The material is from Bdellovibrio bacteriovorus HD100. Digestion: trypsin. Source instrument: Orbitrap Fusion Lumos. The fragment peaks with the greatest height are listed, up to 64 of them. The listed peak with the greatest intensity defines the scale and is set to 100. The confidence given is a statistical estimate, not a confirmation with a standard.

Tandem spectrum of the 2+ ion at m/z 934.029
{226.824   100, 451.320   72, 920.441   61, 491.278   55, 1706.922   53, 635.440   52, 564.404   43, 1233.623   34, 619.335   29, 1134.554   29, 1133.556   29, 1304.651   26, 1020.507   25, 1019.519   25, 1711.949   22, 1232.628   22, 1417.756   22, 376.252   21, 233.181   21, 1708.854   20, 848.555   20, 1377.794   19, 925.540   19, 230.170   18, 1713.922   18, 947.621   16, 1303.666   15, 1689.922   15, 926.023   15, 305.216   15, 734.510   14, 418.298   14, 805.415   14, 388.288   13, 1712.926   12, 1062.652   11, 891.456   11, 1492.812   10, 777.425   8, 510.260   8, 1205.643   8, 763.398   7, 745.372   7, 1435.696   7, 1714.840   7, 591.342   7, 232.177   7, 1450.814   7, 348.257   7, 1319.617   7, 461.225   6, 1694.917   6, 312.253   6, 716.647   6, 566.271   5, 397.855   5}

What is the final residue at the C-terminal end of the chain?
Residue: lysine (K).

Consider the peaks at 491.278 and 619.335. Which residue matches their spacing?
The spacing comes out at 128.057. That corresponds to glutamine (Q), residue mass 128.059.

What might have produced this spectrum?
1) (tmtpro)-ADQWDVNVALK(tmtpro) - 0.99

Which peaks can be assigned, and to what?
451.320: y1
920.441: b5
491.278: b2
635.440: y3
564.404: y2
619.335: b3
1134.554: b7 isotope
1133.556: b7
1019.519: b6
1232.628: b8
376.252: b1
848.555: y5
947.621: y6
1303.666: b9
305.216: cleaved tag
734.510: y4
805.415: b4
1062.652: y7
777.425: a4
591.342: a3
348.257: a1

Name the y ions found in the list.
y1, y2, y3, y4, y5, y6 and y7.

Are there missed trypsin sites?
Count: 0.

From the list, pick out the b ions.
b1, b2, b3, b4, b5, b6, b7, b8 and b9.